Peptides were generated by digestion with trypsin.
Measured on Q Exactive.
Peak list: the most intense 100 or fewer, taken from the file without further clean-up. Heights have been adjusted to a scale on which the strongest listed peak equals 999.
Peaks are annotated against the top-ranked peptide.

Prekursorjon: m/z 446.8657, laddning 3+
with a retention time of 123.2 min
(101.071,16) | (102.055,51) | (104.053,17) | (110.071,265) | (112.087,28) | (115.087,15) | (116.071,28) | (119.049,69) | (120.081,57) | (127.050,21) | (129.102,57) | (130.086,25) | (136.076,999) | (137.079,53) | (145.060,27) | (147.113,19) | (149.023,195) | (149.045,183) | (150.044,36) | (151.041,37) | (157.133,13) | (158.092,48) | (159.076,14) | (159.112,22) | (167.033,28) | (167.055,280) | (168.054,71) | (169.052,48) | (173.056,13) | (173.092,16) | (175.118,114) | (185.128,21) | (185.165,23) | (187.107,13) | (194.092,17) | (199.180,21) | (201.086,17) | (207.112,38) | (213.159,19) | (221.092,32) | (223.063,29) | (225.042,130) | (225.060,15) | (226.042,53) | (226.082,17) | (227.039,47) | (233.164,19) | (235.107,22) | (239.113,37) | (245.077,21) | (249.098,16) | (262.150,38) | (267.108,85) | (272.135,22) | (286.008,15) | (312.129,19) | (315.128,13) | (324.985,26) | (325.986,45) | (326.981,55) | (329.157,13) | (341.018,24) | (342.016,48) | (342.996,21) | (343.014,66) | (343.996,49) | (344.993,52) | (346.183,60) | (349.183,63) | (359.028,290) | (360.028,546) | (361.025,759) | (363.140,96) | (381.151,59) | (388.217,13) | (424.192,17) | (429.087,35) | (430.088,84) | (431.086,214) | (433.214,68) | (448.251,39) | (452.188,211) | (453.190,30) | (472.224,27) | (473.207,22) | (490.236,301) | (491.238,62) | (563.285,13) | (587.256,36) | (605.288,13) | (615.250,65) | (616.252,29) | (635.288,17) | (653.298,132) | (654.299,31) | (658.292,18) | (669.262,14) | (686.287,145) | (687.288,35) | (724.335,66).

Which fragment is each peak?
136.076: imm Y; 490.236: y5; 110.071: imm H; 452.188: b4; 686.287: b6; 653.298: y6; 175.118: y1; 363.140: b3-H2O; 267.108: b2; 433.214: y4; 724.335: y7; 615.250: b5; 491.238: y5 M+1; 346.183: y3; 381.151: b3; 137.079: imm Y M+1; 102.055: imm E; 158.092: y1-NH3; 239.113: a2; 587.256: a5; 687.288: b6 M+1; 654.299: y6 M+1; 453.190: b4 M+1; 616.252: b5 M+1; 112.087: imm R-NH3; 472.224: y5-H2O; 473.207: y5-NH3; 272.135: y2-NH3; 658.292: a6; 635.288: y6-H2O; 424.192: a4; 249.098: b2-H2O; 669.262: b6-NH3; 329.157: y3-NH3; 315.128: ENA internal

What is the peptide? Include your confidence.
HENAYAYGSGNR (prob. 0.99)

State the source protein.
Major antigen, putative (Bma-lfi-1.1, A0A4E9FCT2), residues 1930 to 1941 (shared; other genes: 1).

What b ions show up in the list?
b2, b3, b4, b5 and b6.